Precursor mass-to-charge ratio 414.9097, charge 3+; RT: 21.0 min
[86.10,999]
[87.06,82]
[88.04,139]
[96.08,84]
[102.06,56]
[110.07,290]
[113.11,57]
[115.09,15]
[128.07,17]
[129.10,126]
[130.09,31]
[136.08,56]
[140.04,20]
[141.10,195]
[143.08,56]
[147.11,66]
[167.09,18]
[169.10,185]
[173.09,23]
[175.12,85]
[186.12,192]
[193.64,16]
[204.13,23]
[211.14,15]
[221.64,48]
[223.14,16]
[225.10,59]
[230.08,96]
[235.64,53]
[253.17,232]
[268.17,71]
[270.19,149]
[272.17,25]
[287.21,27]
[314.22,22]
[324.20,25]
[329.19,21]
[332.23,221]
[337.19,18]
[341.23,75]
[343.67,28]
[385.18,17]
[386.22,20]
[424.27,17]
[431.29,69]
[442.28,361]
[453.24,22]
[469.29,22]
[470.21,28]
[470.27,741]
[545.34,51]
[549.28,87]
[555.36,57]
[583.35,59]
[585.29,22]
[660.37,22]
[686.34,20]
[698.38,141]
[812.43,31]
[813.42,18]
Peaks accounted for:
147.11,y1 +K
332.23,y2 +K(cam)
431.29,y3 +V
545.34,y4 +N
660.37,y5 +D
270.19,b2 +LR
341.23,b3 +A
470.27,b4 +E
235.64,b4²⁺
583.35,b5 +I
698.38,b6 +D
812.43,b7 +N
129.10,y1-H2O
130.09,y1-NH3
314.22,y2-H2O
253.17,b2-NH3
324.20,b3-NH3
453.24,b4-NH3
442.28,a4
555.36,a5
230.08,int. DN
86.10,imm. L/I
87.06,imm. N
88.04,imm. D
102.06,imm. E
Candidate sequences:
* LRAEIDNVK(cam)K (75%)
* anything else (25%)

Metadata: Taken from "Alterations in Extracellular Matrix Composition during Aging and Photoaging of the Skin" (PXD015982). The sample was prepared from Homo sapiens. The study examines how intrinsic aging and photoaging change the proteomic composition of the human dermal extracellular matrix. Skin from six donors in two groups (likely young and aged) was sampled at the hip, the inner arm (sun-protected) and the forearm (sun-exposed). Each sample was split into sequential cellular, soluble ECM and insoluble ECM fractions, which were analysed separately. Conditions of this sample: material: skin, forearm (sun-exposed). Digestion protease: trypsin. Note that the instrument was LTQ Orbitrap Velos.